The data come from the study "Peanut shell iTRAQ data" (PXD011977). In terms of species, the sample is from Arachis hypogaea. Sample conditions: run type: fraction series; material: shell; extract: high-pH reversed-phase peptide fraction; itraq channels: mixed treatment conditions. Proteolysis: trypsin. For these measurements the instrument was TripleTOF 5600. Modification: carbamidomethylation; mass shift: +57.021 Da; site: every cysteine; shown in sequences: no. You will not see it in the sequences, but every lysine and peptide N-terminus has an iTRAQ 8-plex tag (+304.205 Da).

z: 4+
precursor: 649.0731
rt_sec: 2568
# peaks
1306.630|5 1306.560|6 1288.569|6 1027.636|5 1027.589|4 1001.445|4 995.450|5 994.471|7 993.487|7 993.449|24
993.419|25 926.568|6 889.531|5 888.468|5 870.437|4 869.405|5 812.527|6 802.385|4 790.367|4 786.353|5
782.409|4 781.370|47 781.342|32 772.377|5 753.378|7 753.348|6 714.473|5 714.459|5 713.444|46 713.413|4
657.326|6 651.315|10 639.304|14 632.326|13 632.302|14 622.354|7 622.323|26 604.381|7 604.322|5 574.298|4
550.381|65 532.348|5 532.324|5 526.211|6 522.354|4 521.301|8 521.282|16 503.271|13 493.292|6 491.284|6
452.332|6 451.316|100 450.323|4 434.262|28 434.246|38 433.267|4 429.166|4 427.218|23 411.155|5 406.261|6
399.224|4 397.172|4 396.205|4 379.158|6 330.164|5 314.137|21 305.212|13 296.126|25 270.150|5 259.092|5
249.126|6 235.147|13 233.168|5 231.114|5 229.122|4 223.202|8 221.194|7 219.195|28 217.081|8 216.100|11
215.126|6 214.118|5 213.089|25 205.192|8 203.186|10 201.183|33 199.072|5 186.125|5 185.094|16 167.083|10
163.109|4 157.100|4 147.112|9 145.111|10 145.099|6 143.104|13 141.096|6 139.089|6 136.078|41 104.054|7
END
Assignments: 104.054 immonium M, 136.078 immonium Y, 305.212 cleaved tag, 330.164 internal SEL, 397.172 internal PDPS, 406.261 a1, 427.218 internal PSEL, 434.262 b1, 451.316 y1, 493.292 a2, 503.271 b2-H2O, 521.282 b2, 526.211 internal PDPSE, 550.381 y2, 622.323 a3, 632.326 b3-H2O, 713.444 y3, 781.370 b4, 812.527 y4, 926.568 y5, 993.449 b6, 1027.589 y6, 1288.569 b9-H2O, 1306.560 b9
Candidate sequences:
1) ESEMPDPSELFTNVYVK (confidence 0.99)
Intensity explained: 44%
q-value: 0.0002
Measured neutral mass: 2592.263 Da
Stretches of unproven order: E3-M4, P5-D6, P7-E9, L10-F11